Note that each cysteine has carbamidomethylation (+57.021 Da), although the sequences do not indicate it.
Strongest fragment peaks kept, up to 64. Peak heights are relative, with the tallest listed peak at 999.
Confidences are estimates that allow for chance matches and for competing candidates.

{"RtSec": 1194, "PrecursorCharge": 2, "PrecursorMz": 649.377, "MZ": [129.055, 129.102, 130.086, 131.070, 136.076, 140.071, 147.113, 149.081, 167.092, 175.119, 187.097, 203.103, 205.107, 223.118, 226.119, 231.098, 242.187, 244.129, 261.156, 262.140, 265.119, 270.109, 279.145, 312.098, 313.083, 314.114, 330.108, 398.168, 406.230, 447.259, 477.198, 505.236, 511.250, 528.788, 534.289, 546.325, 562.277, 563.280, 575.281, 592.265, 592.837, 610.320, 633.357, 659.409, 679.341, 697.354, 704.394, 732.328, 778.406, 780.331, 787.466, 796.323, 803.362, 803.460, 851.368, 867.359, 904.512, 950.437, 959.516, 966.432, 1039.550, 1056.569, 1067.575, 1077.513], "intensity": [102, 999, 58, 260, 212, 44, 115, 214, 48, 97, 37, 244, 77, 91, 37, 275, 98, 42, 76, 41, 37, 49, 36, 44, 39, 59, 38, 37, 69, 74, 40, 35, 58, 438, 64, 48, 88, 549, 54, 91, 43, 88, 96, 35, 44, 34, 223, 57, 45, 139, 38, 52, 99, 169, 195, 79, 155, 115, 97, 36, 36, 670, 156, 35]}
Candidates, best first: {"LKPGDQLVSVNK": "99%"}
Mods: none
Chemical formula: C57H100N16O18
Monoisotopic mass: 1296.7402 Da
Intensity explained: 39%
Backbone bonds with an ion: 9 of 11
Protein match: Syntaxin-binding protein 4 (STXBP4, Q6ZWJ1)
Fragment ions: 129.102 -> y1-H2O | 1056.569 -> y10 | 528.788 -> y10 2+ | 147.113 -> y1 | 242.187 -> b2 | 959.516 -> y9 | 610.320 -> PGDQLV internal | 261.156 -> y2 | 447.259 -> y4 | 130.086 -> y1-NH3 | 511.250 -> PGDQL internal | 270.109 -> PGD internal | 546.325 -> y5 | 592.837 -> y11 2+ | 244.129 -> y2-NH3 | 787.466 -> y7 | 398.168 -> PGDQ internal | 1039.550 -> y10-NH3 | 659.409 -> y6

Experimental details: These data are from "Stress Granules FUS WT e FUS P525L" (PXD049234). The specimen is from Homo sapiens. Enzyme used for proteolysis: trypsin. The instrument in this experiment was Orbitrap Exploris 480; ions were fragmented by HCD.